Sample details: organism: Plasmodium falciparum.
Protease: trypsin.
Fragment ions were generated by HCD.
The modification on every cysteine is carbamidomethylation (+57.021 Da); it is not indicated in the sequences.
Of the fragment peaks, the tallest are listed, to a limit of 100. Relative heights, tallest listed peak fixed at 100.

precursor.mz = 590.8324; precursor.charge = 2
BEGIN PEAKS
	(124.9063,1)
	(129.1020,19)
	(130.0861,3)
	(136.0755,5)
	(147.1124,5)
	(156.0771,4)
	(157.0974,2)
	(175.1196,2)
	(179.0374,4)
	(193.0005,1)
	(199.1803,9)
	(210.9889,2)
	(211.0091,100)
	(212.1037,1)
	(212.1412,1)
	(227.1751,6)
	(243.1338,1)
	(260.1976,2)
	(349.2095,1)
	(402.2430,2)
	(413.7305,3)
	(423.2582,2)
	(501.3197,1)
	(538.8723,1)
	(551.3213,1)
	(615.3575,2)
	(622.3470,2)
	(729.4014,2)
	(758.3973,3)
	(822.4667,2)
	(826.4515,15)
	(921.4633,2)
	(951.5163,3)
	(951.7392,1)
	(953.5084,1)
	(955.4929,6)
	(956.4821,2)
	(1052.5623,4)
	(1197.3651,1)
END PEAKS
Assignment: KTESLAQYLK
Assignment confidence: 99%
Calculated monoisotopic mass: 1179.6499 Da
Error: +0.3 ppm
Cleavages seen: 8 of 9
Peak labels: 147.1124 is y_1; 260.1976 is y_2; 423.2582 is y_3; 551.3213 is y_4; 622.3470 is y_5; 822.4667 is y_7; 951.5163 is y_8; 1052.5623 is y_9; 758.3973 is b_7; 921.4633 is b_8; 129.1020 is y_1-H2O; 130.0861 is y_1-NH3; 212.1412 is b_2-H2O; 136.0755 is Y immonium